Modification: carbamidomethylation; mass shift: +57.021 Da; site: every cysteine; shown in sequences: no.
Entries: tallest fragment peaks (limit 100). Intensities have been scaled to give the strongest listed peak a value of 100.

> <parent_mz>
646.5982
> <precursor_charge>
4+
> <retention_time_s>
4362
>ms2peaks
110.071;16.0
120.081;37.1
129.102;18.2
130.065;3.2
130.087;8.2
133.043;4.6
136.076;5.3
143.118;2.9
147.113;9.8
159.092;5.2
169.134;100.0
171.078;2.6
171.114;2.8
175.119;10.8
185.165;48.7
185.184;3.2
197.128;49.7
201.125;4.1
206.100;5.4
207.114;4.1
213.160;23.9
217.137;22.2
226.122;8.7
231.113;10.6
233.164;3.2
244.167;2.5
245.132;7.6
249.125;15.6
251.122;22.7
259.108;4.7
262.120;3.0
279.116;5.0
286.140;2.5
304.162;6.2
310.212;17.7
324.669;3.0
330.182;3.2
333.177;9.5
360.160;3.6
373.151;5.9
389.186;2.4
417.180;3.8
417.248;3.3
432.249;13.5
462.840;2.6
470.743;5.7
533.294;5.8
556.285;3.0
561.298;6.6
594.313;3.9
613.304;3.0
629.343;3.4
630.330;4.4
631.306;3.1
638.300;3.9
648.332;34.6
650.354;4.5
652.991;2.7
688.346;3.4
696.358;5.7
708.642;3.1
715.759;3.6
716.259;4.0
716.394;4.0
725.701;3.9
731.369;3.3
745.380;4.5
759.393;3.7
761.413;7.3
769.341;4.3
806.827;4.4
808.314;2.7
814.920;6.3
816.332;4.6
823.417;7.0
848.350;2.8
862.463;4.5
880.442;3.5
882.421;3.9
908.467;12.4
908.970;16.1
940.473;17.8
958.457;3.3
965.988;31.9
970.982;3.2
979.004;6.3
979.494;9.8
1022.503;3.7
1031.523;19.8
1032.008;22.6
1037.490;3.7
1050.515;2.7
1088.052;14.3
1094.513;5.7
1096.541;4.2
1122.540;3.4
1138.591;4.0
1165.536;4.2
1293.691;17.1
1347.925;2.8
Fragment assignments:
110.071: immonium H
120.081: immonium F
129.102: y1-18
130.087: y1-17
136.076: immonium Y
147.113: y1
185.165: a2
213.160: b2
286.140: internal DGI
310.212: b3
333.177: y3
360.160: internal LMD
417.180: internal LMDG
432.249: y4
470.743: y8(2+)
533.294: y5
556.285: internal PVLMD
613.304: internal PVLMDG
696.358: y6
725.701: y19(3+)
759.393: y13(2+)
823.417: y14(2+)
862.463: b16-17(2+)
908.467: y16(2+)
908.970: y16(2+) M+1
940.473: y8
965.988: y17(2+)
1022.503: y18-18(2+)
1088.052: y19(2+)
1293.691: y11
Interpretation: VLPVLMDGIQSHPQKPFYTVGEK
Certainty: confident
Alternatives: nothing close
Monoisotopic mass: 2582.3567 Da
Error: +2.7 ppm
Matched intensity: 40%
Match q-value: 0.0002
Organism: Homo sapiens
Precursor neutral mass: 2582.364 Da
Residues whose order the peaks leave open: V1-L2, L5-M6, G8-I9, S11-H12, P13-K15, P16-F17, G21-E22

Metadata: Sample origin: Homo sapiens. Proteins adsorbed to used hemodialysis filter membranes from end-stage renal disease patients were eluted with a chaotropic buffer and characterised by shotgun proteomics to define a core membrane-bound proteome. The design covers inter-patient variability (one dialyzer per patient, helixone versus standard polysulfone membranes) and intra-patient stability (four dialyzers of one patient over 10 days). Sample details: material: hemodialysis membrane eluate; clinical group: end stage renal disease; treatment: hemodialysis; extract: chaotropic buffer elution; time: day 5; method: Orbitrap Exploris 480 with FAIMS. The proteins had been digested by trypsin. These are HCD spectra.